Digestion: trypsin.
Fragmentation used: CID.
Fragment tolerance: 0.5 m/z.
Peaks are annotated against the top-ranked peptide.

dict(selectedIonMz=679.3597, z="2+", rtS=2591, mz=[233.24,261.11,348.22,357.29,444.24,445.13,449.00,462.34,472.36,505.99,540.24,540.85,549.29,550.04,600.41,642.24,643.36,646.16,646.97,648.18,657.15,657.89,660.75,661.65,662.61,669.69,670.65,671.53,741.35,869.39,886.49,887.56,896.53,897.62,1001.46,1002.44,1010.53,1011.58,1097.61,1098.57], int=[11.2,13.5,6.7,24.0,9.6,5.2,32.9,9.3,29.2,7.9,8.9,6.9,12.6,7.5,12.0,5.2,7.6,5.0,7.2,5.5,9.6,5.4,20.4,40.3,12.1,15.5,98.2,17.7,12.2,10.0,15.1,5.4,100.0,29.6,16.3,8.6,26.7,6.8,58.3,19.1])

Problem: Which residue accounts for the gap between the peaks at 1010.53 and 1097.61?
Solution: A difference of 87.08 is observed; it matches serine (S), residue mass 87.03.

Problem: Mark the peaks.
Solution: 357.29: y(3), 472.36: y(4), 600.41: y(5), 896.53: y(8), 449.00: y(8)^2+, 1010.53: y(9), 505.99: y(9)^2+, 1097.61: y(10), 549.29: y(10)^2+, 261.11: b(2), 348.22: b(3), 462.34: b(4), 886.49: b(8), 1001.46: b(9), 1098.57: b(10), 444.24: b(4)-18, 741.35: b(7)-17, 869.39: b(8)-17, 233.24: a(2), 670.65: precursor-18^2+, 887.56: b(8) M+1, 897.62: y(8) M+1, 1002.44: b(9) M+1, 1011.58: y(9) M+1

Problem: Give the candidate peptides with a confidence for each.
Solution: FLSNPQAQDPLK [confident, 99%]

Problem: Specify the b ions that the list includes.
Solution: b2, b3, b4, b8, b9 and b10.

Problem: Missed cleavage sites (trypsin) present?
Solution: None were missed.

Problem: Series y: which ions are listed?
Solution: y3, y4, y5, y8, y9 and y10.

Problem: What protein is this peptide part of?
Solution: Aminopeptidase N (A0A8W8MFB7), residues 2393 to 2404 (not unique: other genes encoding it, 1).